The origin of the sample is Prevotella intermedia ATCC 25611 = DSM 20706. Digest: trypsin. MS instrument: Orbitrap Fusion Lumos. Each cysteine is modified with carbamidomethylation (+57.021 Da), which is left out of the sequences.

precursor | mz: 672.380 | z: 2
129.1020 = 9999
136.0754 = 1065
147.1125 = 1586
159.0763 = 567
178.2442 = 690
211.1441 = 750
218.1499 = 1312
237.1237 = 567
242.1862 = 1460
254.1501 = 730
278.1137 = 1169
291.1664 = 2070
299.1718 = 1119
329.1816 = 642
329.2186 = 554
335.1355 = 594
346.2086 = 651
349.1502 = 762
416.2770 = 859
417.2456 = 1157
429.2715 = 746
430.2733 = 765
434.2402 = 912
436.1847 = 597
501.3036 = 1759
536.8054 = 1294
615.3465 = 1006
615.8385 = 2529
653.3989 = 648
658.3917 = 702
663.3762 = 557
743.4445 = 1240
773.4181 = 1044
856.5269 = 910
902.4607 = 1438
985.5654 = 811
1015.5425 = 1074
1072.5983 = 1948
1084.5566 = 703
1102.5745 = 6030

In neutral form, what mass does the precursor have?
In daltons, 1342.745, from (m/z − 1.00728) × 2.

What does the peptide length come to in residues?
A total of 12 residues.

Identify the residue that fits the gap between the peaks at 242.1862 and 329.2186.
A residue mass of 87.0320, that of serine (S), matches the observed gap of 87.0324.

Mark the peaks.
m/z 147.1125: y1
m/z 218.1499: y2
m/z 346.2086: y3
m/z 417.2456: y4
m/z 658.3917: y6
m/z 773.4181: y7
m/z 902.4607: y8
m/z 1015.5425: y9
m/z 1102.5745: y10
m/z 615.8385: y11++
m/z 242.1862: b2
m/z 329.2186: b3
m/z 129.1020: y1-H2O
m/z 329.1816: y3-NH3
m/z 1084.5566: y10-H2O
m/z 663.3762: parent-H2O++

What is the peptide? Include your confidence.
IKSLEDQLAQAK - 99%

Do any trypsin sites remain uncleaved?
1, C-terminal to K2.

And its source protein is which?
Uncharacterized protein (CTM46_03220, A0A2D3LJ10), residues 54 to 65; it is shared, with other genes numbering 9.

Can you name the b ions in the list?
b2 and b3.

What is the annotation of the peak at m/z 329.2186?
The identity of the m/z 329.2186 peak is b3: the first 3 residues (IKS), charge 1+.